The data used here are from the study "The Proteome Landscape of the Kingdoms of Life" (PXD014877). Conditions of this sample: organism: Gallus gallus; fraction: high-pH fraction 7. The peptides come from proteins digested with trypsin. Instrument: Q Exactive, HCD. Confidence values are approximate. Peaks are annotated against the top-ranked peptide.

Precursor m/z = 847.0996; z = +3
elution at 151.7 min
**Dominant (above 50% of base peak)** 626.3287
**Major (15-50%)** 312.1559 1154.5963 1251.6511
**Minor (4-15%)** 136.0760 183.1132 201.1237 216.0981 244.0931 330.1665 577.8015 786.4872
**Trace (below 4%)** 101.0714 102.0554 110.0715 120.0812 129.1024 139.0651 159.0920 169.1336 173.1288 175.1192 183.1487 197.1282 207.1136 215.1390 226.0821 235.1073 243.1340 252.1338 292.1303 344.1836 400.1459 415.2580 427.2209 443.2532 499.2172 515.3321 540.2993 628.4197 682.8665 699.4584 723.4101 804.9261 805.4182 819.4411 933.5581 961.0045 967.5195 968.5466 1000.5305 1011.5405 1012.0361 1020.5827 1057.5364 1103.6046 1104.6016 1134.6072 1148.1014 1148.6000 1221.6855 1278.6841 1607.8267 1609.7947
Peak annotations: 102.0554 -> imm E, 120.0812 -> imm F, 175.1192 -> y(1), 216.0981 -> a(2), 226.0821 -> b(2)-18, 244.0931 -> b(2), 400.1459 -> b(4)-18, 499.2172 -> b(5)-18, 515.3321 -> y(4), 628.4197 -> y(5), 699.4584 -> y(6), 786.4872 -> y(7), 933.5581 -> y(8), 1012.0361 -> y(19)^2, 1020.5827 -> y(9), 1148.6000 -> y(22)^2, 1278.6841 -> y(12), 1607.8267 -> y(15)
First choice: NESSVTDAKSELGSNSFSAINLLR 90%
Theoretical neutral mass: 2538.2562 Da; Error: +8.2 ppm; Share of listed intensity explained: 16%; Backbone bonds with an ion: 11 of 23; Observed mass: 2538.277 Da; Residues whose order the peaks leave open: N1-E2, S3-V5, T6-K9, S10-L12, G13-N15, N21-L23